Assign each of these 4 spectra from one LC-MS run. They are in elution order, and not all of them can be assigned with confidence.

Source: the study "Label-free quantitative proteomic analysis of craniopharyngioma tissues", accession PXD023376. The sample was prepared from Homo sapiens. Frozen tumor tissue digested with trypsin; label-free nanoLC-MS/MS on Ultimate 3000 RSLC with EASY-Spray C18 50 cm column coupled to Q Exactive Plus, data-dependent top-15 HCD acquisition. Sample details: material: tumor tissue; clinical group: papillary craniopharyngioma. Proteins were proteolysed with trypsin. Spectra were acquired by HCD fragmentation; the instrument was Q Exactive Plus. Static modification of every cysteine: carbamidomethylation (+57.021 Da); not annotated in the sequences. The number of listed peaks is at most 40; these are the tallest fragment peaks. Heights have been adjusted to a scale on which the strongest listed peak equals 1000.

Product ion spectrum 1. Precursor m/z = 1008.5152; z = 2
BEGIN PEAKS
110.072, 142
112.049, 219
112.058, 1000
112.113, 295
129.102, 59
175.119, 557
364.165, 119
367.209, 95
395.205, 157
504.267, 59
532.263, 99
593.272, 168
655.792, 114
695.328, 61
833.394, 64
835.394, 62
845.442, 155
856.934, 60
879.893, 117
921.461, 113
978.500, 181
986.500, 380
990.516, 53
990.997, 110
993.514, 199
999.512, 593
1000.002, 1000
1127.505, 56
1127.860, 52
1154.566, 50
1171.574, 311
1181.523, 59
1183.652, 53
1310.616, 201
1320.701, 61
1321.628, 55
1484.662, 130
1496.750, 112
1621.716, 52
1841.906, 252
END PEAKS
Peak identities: Imm-H at 110.07, y(1) at 175.12, y(6) at 833.39, b(8) at 845.44, b(15)(2+) at 856.93, b(16)(2+) at 921.46, precursor-H2O(2+) at 999.51, precursor-NH3(2+) at 1000.00, y(9)-NH3 at 1154.57, y(9) at 1171.57, b(11) at 1183.65, b(12) at 1320.70, y(12)-NH3 at 1496.75, b(16) at 1841.91
Possible sequences: {"SSTQVSVRPLQHTQYER": "80%"}

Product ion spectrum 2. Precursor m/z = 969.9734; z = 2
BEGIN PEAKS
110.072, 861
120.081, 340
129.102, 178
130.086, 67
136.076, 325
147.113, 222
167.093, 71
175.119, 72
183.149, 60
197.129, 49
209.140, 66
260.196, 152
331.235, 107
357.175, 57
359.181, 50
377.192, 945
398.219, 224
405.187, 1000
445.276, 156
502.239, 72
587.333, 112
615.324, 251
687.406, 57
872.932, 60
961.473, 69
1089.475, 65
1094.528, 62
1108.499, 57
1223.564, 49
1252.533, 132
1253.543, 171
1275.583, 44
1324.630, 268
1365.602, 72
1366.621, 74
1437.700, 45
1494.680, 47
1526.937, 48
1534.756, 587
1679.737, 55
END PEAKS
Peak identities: Imm-H at 110.07, y(1)-H2O at 129.10, y(1)-NH3 at 130.09, Imm-Y at 136.08, y(1) at 147.11, y(2) at 260.20, y(3) at 331.24, LEN internal at 357.18, a(4) at 377.19, b(4) at 405.19, y(4) at 445.28, b(5) at 502.24, b(6) at 615.32, y(6) at 687.41, precursor-NH3(2+) at 961.47, b(10) at 1089.48, y(9) at 1094.53, y(10) at 1223.56, b(11) at 1252.53, b(11)+i at 1253.54, y(11) at 1324.63, y(12) at 1437.70, b(13) at 1494.68, y(13) at 1534.76, b(15) at 1679.74
Possible sequences: {"LN[-17.0265]GHPITEDEYLENALK": "70%"}

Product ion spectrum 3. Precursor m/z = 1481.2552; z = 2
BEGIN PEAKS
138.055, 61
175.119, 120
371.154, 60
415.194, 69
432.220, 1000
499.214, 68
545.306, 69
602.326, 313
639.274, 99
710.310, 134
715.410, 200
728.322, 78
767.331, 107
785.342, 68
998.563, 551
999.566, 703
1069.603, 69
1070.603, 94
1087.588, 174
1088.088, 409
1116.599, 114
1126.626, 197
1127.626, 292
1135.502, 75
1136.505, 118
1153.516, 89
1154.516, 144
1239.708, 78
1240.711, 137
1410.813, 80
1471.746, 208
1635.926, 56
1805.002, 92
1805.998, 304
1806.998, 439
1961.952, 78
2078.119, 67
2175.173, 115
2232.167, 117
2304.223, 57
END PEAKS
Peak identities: y(1) at 175.12, y(8) at 998.56, y(8)+i at 999.57, y(9) at 1126.63, y(9)+i at 1127.63, y(10) at 1239.71, y(10)+i at 1240.71
Possible sequences: {"QVCHSVETVYKDLCLQPEQSLRLR at M+3": "60%"}

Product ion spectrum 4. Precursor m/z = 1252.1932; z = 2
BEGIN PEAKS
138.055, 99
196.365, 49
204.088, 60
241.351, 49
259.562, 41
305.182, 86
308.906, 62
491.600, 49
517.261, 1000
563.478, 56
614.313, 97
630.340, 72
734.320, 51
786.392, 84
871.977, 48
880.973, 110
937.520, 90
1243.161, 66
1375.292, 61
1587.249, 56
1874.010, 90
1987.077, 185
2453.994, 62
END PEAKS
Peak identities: y(3) at 305.18, y(5) at 517.26, y(6) at 630.34, b(7) at 786.39, b(16)-H2O(2+) at 871.98, b(16)(2+) at 880.97, b(17)(2+) at 937.52, precursor-H2O(2+) at 1243.16, b(17) at 1874.01, b(18) at 1987.08
Possible sequences: {"KDIVTNN[+0.9840]GVIHLIDQVLIPDSAK": "55%"}